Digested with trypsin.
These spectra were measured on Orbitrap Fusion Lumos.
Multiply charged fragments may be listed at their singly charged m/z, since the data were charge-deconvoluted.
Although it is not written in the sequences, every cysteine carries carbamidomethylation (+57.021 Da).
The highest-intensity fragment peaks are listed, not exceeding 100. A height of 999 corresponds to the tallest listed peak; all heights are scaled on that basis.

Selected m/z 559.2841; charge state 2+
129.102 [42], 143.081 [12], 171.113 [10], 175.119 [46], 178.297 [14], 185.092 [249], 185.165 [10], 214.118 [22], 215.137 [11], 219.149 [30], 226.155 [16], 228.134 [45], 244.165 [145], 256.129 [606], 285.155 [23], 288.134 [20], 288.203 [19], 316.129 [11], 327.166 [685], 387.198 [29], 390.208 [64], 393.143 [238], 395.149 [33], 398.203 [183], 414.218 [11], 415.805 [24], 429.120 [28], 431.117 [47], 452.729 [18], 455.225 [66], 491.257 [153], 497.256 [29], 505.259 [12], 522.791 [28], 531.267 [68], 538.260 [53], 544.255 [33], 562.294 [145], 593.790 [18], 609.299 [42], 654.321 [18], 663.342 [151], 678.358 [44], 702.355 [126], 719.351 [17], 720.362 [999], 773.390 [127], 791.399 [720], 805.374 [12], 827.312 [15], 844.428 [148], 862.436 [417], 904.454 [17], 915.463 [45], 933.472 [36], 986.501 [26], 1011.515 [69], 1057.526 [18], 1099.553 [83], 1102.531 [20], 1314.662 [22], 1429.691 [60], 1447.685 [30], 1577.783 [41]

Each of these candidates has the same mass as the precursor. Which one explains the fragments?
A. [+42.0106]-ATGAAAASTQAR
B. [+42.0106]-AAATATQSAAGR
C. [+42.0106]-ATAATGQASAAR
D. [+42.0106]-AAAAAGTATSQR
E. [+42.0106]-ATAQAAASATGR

Result: D, [+42.0106]-AAAAAGTATSQR. The counts of b and y ions that match are 2 for A, 5 for B, 1 for C, 14 for D and 3 for E.

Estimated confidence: firm
Matched peaks:
* 143.081 = int. AA
* 175.119 = y1
* 185.092 = b2
* 214.118 = int. AAA
* 228.134 = a3
* 256.129 = b3
* 285.155 = int. AAAA
* 327.166 = b4
* 387.198 = y8-H2O 2+
* 390.208 = y3
* 398.203 = b5
* 455.225 = b6
* 491.257 = y4
* 538.260 = b7-H2O
* 562.294 = y5
* 609.299 = b8-H2O
* 663.342 = y6
* 702.355 = y7-H2O
* 720.362 = y7
* 773.390 = y8-H2O
* 791.399 = y8
* 844.428 = y9-H2O
* 862.436 = y9
* 915.463 = y10-H2O
* 933.472 = y10
* 986.501 = y11-H2O